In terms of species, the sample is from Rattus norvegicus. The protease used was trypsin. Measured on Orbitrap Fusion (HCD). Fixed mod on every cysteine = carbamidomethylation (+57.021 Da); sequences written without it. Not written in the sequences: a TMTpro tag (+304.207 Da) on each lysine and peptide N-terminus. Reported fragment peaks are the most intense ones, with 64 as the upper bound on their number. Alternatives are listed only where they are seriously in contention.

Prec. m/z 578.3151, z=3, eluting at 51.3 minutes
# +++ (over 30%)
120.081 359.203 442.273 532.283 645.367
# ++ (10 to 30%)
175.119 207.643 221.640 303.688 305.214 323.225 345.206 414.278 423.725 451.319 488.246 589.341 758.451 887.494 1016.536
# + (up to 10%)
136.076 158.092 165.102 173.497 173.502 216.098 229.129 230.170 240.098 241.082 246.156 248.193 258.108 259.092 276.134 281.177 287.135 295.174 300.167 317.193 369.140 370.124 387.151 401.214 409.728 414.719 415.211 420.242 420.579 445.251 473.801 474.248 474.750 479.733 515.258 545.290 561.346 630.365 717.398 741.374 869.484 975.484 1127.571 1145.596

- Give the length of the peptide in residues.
  Number of residues: 12.

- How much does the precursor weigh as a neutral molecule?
  It comes to 1731.923 Da, via (m/z − 1.00728) × 3.

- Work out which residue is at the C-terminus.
  Arginine, written R.

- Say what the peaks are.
  y1 at 175.119; y2 at 246.156; y3 at 317.193; y4 at 445.251; y5 at 532.283; y6 at 645.367; y7 at 758.451; y8 at 887.494; y9 at 1016.536; b1 at 442.273; b1^2 at 221.640; b2 at 589.341; b2^2 at 295.174; b3 at 717.398; b3^2 at 359.203; b4^2 at 423.725; b5 at 975.484; b5^2 at 488.246; y1-NH3 at 158.092; y2-NH3 at 229.129; y3-NH3 at 300.167; y5-NH3 at 515.258; y8-H2O at 869.484; y10-NH3 at 1127.571; b4-H2O^2 at 414.719; b4-NH3^2 at 415.211; b5-NH3^2 at 479.733; a1 at 414.278; a2 at 561.346; SQ internal at 216.098; QE-H2O internal at 240.098; EE-H2O internal at 241.082; QE internal at 258.108; EE internal at 259.092; FQ internal at 276.134; SQA internal at 287.135; QEE-H2O internal at 369.140; QEE internal at 387.151; imm. F at 120.081; tag ion at 305.214

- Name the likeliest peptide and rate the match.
  HFQEELLSQAAR
Reliability: 0.99
Other contenders: none